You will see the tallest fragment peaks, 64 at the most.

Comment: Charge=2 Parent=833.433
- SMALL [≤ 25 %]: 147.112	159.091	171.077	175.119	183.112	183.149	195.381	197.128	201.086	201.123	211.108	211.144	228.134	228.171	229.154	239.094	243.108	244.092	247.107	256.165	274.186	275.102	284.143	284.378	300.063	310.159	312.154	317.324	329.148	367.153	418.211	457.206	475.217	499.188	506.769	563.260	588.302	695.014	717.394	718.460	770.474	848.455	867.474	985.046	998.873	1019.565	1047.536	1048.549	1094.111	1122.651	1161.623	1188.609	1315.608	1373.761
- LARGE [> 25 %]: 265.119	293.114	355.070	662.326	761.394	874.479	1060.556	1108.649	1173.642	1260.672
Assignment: EYLSLWLVVC[+57.0215]EVR (0.90)
Monoisotopic mass: 1664.8596 Da | Matched intensity: 48% | Bonds covered: 10 of 12 | From protein: LD45860p (REG, Q9V3P3) | Measured neutral mass: 1664.851 Da
Peak identities: 159.091 imm. W; 175.119 y1; 183.112 internal LS-H2O; 201.123 internal LS; 265.119 a2; 274.186 y2; 275.102 b2-H2O; 293.114 b2; 475.217 b4-H2O; 563.260 y4; 588.302 b5-H2O; 662.326 y5; 761.394 y6; 874.479 y7; 1060.556 y8; 1173.642 y9; 1260.672 y10; 1373.761 y11

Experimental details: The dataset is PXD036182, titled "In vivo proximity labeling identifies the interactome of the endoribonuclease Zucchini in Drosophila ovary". Sampled organism(s): Drosophila melanogaster. Sample conditions: material: ovary; extract: streptavidin-enriched biotinylated peptides. Protease used: trypsin. Recorded with HCD fragmentation (instrument: Orbitrap Eclipse).